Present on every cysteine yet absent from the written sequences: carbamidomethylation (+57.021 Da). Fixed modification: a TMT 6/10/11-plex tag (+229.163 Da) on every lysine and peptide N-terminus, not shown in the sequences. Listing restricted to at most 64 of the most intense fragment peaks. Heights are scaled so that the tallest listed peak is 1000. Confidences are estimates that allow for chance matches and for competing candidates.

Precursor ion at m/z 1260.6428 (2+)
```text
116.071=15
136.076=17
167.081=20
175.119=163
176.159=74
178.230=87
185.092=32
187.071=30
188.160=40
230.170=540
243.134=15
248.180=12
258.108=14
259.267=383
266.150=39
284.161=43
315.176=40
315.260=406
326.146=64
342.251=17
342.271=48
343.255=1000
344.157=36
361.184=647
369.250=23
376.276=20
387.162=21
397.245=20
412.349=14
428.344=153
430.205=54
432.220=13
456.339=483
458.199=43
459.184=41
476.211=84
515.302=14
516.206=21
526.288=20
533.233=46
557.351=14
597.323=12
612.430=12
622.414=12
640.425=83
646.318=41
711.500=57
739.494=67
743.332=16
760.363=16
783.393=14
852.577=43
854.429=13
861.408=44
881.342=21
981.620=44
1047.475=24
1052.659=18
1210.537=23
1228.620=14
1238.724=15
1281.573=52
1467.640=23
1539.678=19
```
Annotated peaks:
175.119 y1
361.184 y3
476.211 y4
533.233 y5
646.318 y6
760.363 y7
861.408 y8
1047.475 y10
1210.537 y11
1281.573 y12
1467.640 y14
343.255 b1
456.339 b2
640.425 b4
739.494 b5
852.577 b6
981.620 b7
1052.659 b8
1238.724 b10
344.157 y3-NH3
458.199 y4-H2O
459.184 y4-NH3
516.206 y5-NH3
743.332 y7-NH3
622.414 b4-H2O
315.260 a1
428.344 a2
612.430 a4
711.500 a5
167.081 PS-H2O internal
185.092 PS internal
187.071 GE internal
243.134 LE internal
258.108 EAG internal
266.150 PSV-H2O internal
284.161 PSV internal
397.245 IPSV internal
526.288 PSVLE internal
597.323 PSVLEA internal
136.076 imm. Y
230.170 tag ion
Putative peptide: LIPSVLEAGEAYGETNIGN[Deamidated]GER isolated at M+1
Posterior probability: 0.90
Mods: deamidation on N19 | Calculated mass: 2518.2754 Da | Source protein: Arginine--tRNA ligase (argS, P46906) | Order not shown by the fragments: P3-S4, G9-E10, G13-E14, G20-E21

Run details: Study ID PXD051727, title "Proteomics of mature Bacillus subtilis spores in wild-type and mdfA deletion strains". Material from Bacillus subtilis PY79 was analysed. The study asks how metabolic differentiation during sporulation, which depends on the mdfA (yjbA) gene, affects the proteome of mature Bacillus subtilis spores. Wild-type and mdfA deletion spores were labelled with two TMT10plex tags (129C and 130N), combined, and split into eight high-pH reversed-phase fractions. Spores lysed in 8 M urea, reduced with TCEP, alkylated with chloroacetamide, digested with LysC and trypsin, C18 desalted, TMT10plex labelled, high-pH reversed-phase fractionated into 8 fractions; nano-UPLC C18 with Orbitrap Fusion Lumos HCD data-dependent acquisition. Conditions of this sample: strain: PY79; material: mature spores; extract: high pH reversed-phase peptide fraction; fraction: 2. Digestion was done with trypsin.